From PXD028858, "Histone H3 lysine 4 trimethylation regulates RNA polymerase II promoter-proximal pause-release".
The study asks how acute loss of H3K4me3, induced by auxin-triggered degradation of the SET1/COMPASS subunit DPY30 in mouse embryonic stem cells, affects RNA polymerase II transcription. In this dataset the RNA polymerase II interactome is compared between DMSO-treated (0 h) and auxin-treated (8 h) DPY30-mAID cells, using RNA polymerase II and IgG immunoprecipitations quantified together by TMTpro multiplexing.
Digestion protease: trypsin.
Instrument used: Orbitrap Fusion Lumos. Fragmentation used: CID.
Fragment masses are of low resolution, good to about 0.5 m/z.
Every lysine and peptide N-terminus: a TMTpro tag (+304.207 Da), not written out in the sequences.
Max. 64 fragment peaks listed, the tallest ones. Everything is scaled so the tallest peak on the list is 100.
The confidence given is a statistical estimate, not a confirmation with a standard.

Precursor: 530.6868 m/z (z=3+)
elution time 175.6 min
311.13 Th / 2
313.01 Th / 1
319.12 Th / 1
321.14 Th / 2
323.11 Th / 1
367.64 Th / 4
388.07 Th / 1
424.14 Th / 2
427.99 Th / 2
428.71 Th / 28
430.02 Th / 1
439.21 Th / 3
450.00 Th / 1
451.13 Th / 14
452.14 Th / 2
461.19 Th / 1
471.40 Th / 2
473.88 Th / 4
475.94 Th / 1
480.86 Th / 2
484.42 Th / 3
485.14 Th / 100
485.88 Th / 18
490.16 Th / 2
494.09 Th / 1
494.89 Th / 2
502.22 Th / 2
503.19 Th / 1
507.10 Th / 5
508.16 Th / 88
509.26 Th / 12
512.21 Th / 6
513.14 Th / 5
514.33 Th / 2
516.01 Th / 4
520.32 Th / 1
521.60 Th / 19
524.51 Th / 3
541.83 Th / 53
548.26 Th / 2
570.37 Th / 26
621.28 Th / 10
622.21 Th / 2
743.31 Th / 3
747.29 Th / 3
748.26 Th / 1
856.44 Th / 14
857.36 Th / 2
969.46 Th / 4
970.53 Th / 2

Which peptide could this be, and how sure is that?
LEPVLLLGK
Confidence in the match: confident

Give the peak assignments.
451.13 -> y1 | 508.16 -> y2 | 621.28 -> y3 | 311.13 -> y3²⁺ | 367.64 -> y4²⁺ | 424.14 -> y5²⁺ | 473.88 -> y6²⁺ | 743.31 -> b4 | 856.44 -> b5 | 428.71 -> b5²⁺ | 969.46 -> b6 | 485.14 -> b6²⁺ | 541.83 -> b7²⁺ | 570.37 -> b8²⁺ | 452.14 -> y1 13C | 509.26 -> y2 13C | 622.21 -> y3 13C | 857.36 -> b5 13C | 970.53 -> b6 13C

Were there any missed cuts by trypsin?
No missed sites.

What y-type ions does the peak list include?
y1, y2, y3, y4, y5 and y6.